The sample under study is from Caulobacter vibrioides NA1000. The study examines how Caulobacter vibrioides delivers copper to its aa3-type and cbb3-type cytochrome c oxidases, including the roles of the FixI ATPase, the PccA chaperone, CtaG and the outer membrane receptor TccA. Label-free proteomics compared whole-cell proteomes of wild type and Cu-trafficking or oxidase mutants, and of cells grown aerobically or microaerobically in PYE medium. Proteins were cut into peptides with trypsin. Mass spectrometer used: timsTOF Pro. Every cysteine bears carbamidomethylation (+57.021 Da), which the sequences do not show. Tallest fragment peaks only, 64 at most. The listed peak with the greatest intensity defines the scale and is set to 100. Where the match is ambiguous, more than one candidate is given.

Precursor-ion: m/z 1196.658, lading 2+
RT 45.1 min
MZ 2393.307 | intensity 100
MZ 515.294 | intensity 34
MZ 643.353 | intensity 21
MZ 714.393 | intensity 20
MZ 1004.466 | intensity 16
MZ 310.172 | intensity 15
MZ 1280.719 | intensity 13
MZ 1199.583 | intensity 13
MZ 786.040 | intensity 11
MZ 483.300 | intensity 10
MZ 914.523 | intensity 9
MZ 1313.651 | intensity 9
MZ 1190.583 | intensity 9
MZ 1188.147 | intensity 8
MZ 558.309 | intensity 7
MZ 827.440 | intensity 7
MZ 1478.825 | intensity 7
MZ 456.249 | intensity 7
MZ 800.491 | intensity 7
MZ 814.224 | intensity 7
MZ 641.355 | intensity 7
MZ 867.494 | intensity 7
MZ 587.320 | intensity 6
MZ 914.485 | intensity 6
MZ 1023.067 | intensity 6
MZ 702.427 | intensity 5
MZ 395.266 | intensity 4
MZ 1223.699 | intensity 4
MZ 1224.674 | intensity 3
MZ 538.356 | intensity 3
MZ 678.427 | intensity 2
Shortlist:
1. TIAPILSTEADGPLVSLAGAPATAR - fairly confident, 90%
Formula: C105H178N28O35; Source protein: Xanthine dehydrogenase accessory protein XdhC (CCNA_02700, A0A0H3C9S7); Residues: 135-159; Observed mass: 2391.301 Da
Peak labels: {"395.266": "int(IAPI)", "515.294": "y5", "641.355": "int(PILSTE)", "643.353": "y7", "678.427": "b7-H2O", "714.393": "y8", "914.523": "y10", "1188.147": "prec-NH3(2+)", "1223.699": "y13", "1280.719": "y14", "1478.825": "b15"}